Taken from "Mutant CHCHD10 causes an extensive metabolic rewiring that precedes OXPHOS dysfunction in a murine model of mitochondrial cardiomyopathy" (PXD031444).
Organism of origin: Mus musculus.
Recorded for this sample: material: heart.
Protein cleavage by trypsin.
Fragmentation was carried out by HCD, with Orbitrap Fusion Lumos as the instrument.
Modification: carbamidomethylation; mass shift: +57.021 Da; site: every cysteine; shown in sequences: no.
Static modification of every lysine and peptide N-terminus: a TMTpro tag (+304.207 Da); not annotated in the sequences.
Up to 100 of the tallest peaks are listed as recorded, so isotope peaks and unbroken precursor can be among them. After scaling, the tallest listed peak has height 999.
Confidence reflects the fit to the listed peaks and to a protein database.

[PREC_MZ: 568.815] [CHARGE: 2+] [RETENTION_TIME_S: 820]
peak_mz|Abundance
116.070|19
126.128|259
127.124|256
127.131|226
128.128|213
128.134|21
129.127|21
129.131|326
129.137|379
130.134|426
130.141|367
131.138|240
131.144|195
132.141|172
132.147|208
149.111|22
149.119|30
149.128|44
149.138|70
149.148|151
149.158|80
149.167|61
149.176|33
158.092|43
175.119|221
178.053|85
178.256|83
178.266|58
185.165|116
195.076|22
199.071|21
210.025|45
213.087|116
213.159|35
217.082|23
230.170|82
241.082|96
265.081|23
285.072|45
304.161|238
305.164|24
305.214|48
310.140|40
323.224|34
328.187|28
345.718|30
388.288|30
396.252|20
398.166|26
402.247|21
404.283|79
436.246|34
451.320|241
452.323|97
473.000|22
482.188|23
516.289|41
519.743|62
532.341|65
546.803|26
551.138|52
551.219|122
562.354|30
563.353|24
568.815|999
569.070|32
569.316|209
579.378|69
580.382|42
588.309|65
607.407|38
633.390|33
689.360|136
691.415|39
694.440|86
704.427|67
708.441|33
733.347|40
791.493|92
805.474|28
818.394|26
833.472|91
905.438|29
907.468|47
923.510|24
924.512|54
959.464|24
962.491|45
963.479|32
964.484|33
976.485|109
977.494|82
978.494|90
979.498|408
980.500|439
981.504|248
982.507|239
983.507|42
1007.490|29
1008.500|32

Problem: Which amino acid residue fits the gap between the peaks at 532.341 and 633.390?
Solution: The residue mass of threonine (T) is 101.048, which matches the gap of 101.049.

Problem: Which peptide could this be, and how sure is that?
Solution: VQTAEER
Probability correct: 95%
Lower-ranked matches: -

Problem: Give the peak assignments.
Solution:
y1: 175.119
y2: 304.161
y6: 733.347
b1: 404.283
b2: 532.341
b3: 633.390
b4: 704.427
b5: 833.472
y1-NH3: 158.092
a5: 805.474
p++: 568.815
cleaved tag: 305.214
reporter ion: 126.128
reporter ion: 127.124
reporter ion: 127.131
reporter ion: 128.128
reporter ion: 128.134
reporter ion: 129.127
reporter ion: 129.131
reporter ion: 129.137
reporter ion: 130.134
reporter ion: 130.141
reporter ion: 131.138
reporter ion: 131.144
reporter ion: 132.141
reporter ion: 132.147
y2 iso1: 305.164
p++ iso1: 569.316

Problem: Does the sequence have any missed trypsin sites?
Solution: Count: 0.

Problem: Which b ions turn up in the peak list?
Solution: b1, b2, b3, b4 and b5.

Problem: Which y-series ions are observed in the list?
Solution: y1, y2 and y6.